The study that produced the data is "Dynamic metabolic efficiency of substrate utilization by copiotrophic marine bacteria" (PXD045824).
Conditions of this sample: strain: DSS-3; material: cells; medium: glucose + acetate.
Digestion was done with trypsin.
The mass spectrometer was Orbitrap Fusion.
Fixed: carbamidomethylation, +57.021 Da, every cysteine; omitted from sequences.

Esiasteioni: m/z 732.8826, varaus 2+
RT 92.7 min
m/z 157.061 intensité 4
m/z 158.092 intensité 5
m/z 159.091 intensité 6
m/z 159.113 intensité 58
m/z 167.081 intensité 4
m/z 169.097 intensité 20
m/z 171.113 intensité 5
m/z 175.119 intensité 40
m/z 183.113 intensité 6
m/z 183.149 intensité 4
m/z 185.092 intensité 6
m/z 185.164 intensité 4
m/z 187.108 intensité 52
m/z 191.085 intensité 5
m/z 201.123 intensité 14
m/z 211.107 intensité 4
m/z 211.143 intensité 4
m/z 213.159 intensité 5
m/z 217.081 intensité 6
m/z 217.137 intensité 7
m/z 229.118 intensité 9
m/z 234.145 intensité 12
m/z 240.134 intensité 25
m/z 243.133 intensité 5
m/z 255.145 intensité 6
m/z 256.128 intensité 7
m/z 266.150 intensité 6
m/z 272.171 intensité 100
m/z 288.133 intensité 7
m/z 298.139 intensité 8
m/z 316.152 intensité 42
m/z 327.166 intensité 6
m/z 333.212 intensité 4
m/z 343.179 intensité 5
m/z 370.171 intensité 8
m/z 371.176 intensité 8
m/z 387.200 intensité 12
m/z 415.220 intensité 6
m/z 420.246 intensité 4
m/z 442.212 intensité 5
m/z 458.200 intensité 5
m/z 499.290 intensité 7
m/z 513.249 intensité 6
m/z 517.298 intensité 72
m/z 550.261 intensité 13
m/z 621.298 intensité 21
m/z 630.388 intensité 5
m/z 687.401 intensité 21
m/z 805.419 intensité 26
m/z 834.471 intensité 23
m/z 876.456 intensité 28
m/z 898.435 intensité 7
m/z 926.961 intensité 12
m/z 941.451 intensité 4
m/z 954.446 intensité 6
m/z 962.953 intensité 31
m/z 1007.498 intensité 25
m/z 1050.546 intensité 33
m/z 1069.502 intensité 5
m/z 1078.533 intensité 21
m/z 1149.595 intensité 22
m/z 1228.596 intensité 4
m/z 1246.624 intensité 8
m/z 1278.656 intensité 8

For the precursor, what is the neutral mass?
Taking the proton mass 1.00728 off the m/z and then multiplying by 2 gives 1463.751 Da.

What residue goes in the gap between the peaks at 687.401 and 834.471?
Taking the difference yields 147.070, in agreement with phenylalanine (F), residue mass 147.068.

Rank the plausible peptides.
1. SVEVSEFGLPSVSK (confidence 99%)

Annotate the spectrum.
a2 159.113
int. PS-H2O 167.081
b2-H2O 169.097
int. GL 171.113
int. LP-CO 183.149
int. PS 185.092
b2 187.108
int. VE-CO 201.123
int. VE-H2O 211.107
int. LP 211.143
int. SE 217.081
int. VE 229.118
y2 234.145
b3-H2O 298.139
b3 316.152
y3 333.212
b4 415.220
y4 420.246
y5-H2O 499.290
y5 517.298
y6 630.388
y7 687.401
y8 834.471
y10 1050.546
y12 1278.656
Probable co-eluting peptide: MSPAAMAALAYPDR/2 at m/z 732.86, with y1 175.119, y3 387.200, y4 550.261, y5 621.298, y7 805.419, y8 876.456, y9 1007.498, y10 1078.533, y12 1246.624